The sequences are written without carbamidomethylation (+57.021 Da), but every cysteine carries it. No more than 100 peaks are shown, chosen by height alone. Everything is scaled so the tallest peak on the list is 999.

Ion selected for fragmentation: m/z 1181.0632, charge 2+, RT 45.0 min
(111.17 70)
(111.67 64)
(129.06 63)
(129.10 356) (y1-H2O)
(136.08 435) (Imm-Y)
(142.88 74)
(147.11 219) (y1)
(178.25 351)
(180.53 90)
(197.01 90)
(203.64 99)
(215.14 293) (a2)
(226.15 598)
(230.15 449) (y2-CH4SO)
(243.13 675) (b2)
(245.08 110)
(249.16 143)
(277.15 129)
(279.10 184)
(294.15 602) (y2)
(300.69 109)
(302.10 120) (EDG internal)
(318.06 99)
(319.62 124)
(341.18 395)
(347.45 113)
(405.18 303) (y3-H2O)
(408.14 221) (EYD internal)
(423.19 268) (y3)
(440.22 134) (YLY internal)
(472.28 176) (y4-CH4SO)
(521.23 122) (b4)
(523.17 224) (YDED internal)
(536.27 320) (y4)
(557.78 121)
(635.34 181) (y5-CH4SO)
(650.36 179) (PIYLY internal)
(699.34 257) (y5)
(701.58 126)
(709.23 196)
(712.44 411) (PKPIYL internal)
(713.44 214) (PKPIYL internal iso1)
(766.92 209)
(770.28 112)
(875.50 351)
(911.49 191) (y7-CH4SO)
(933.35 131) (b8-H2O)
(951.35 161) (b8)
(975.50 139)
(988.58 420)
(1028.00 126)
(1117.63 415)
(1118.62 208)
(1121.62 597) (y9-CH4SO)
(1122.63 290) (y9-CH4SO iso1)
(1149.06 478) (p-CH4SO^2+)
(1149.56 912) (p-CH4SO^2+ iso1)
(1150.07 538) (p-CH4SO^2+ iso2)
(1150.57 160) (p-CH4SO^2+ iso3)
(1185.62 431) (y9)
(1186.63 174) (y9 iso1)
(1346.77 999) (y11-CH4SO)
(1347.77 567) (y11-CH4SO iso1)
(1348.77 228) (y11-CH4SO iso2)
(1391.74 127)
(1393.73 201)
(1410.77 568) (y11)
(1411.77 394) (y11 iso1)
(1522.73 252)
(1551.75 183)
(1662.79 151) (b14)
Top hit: IEYDEDGEPKPIYLYLEM(ox)K - almost certain
Mods: oxidation on M18 | Molecular formula: C108H161N21O36S | Error: -0.6 ppm | Explained intensity: 68% | Precursor neutral mass: 2360.112 Da | Residues the ladder does not order: I1-E2, Y3-D4, E5-E8, P9-K10, P11-L14

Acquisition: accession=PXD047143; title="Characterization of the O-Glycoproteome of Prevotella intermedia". The sample is from Prevotella intermedia ATCC 25611 = DSM 20706. Digested with trypsin. Mass spectrometer: Orbitrap Fusion Lumos.